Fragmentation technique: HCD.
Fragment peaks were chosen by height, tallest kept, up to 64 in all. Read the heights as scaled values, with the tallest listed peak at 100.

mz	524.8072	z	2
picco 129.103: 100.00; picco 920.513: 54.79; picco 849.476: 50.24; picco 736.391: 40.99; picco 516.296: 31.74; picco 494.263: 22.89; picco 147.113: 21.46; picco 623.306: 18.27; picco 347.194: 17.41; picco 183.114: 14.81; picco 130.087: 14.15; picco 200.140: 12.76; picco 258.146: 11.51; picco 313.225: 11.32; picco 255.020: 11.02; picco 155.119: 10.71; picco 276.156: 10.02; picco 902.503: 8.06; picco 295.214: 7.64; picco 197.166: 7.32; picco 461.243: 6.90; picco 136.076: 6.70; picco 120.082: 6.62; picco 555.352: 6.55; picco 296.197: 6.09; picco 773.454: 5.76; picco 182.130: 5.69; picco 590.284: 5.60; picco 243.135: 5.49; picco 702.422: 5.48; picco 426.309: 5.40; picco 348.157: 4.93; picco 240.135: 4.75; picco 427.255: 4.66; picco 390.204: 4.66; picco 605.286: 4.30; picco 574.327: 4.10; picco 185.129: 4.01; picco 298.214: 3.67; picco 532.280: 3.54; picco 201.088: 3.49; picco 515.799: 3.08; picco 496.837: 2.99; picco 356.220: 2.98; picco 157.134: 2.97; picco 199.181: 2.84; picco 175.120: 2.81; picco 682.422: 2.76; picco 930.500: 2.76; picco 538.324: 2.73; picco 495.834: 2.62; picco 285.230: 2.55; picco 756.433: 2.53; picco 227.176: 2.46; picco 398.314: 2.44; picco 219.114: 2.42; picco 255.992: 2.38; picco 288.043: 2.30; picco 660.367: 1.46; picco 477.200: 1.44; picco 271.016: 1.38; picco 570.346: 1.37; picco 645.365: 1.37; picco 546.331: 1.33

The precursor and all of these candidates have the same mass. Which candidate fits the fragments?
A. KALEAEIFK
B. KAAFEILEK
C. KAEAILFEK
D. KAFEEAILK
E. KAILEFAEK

E fits best. Totals of matched b and y ions: 7 for A, 8 for B, 7 for C, 6 for D and 15 for E.

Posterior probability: 0.99
Fragment ions:
| m/z | ion |
|---|---|
| 120.082 | immonium F |
| 129.103 | y1-H2O+ |
| 130.087 | y1-NH3+ |
| 147.113 | y1+ |
| 157.134 | int. AI-CO |
| 182.130 | b2-H2O+ |
| 183.114 | b2-NH3+ |
| 185.129 | int. AI |
| 199.181 | int. IL-CO |
| 200.140 | b2+ |
| 201.088 | int. AE |
| 219.114 | int. FA |
| 227.176 | int. IL |
| 243.135 | int. LE |
| 258.146 | y2-H2O+ |
| 276.156 | y2+ |
| 285.230 | a3+ |
| 295.214 | b3-H2O+ |
| 296.197 | b3-NH3+ |
| 298.214 | int. AIL |
| 313.225 | b3+ |
| 347.194 | y3+ |
| 348.157 | int. EFA |
| 356.220 | int. ILE |
| 390.204 | int. LEF |
| 398.314 | a4+ |
| 426.309 | b4+ |
| 427.255 | int. AILE |
| 461.243 | int. LEFA |
| 477.200 | int. EFAE |
| 494.263 | y4+ |
| 515.799 | prec-H2O++ |
| 516.296 | prec-NH3++ |
| 538.324 | b5-NH3+ |
| 555.352 | b5+ |
| 623.306 | y5+ |
| 702.422 | b6+ |
| 736.391 | y6+ |
| 756.433 | b7-NH3+ |
| 773.454 | b7+ |
| 849.476 | y7+ |
| 902.503 | b8+ |
| 920.513 | y8+ |